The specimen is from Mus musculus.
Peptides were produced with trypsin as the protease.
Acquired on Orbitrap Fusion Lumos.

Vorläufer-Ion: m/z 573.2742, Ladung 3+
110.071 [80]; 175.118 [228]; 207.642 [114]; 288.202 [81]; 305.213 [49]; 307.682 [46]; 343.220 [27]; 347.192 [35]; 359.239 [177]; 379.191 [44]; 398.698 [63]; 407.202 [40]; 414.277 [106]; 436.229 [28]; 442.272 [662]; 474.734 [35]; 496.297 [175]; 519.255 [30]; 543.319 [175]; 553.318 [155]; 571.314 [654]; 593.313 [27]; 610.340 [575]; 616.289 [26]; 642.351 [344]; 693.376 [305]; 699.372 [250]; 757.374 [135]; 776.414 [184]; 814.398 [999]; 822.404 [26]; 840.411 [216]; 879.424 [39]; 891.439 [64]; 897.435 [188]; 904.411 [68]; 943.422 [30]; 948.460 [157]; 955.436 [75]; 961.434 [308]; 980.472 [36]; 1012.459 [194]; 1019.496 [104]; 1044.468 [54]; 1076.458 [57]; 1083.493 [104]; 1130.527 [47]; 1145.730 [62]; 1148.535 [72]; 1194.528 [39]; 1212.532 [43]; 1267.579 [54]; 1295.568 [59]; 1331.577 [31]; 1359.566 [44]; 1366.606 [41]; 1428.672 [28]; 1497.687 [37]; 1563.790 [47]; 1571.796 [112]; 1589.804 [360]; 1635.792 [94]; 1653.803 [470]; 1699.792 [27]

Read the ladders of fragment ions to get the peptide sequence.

The precursor ion (m/z 573.2742, charge 3+) has a neutral mass of 1716.801 Da.

y-ion ladder, read starting at the C-terminus, from H2O plus a proton (19.018):
y1 175.118: +156.100 = R
y2 288.202: +113.084 = L/I
y3 359.239: +71.037 = A
y4 496.297: +137.058 = H
y5 553.318: +57.021 = G
y6 610.340: +57.022 = G
y7 757.374: +147.034 = M(+15.99)
y8 904.411: +147.037 = M(+15.99)
y10 1076.458: +172.047 = possibly D + G (order not shown)
Gap between the last y ion and the whole peptide (MH+): 641.35 = an unassigned stretch

The b ions, taken from the N-terminus, build up from a proton (1.007):
b1 442.272: +441.265 = H with the terminal +304.21
b2 571.314: +129.042 = E
b3 642.351: +71.037 = A
b4 699.372: +57.021 = G
b5 814.398: +115.026 = D
b6 961.434: +147.036 = M(+15.99)
b ion 1359.566: +398.132 = an unassigned stretch
Gap between the last b ion and the whole peptide (MH+, less water): 340.23 = an unassigned stretch

Peptide: [+304.2071]-HEAGDM[+15.9949]M[+15.9949]GGHAIR | calculated mass: 1716.800 Da. Telling L from I takes more than these masses.

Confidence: confident, 99%
Annotation:
110.071	imm H
175.118	y1
288.202	y2
305.213	tag ion
347.192	y7-CH4SO 2+
359.239	y3
379.191	y7 2+
398.698	b5-H2O 2+
414.277	a1
442.272	b1
496.297	y4
543.319	a2
553.318	y5
571.314	b2
593.313	y6-NH3
610.340	y6
642.351	b3
693.376	y7-CH4SO
699.372	b4
757.374	y7
814.398	b5
840.411	y8-CH4SO
897.435	b6-CH4SO
904.411	y8
943.422	b6-H2O
955.436	y9-CH4SO
961.434	b6
1012.459	y10-CH4SO
1044.468	b7-CH4SO
1076.458	y10
1083.493	y11-CH4SO
1212.532	y12-CH4SO
1295.568	b10-CH4SO
1331.577	a10
1359.566	b10
1366.606	b11-CH4SO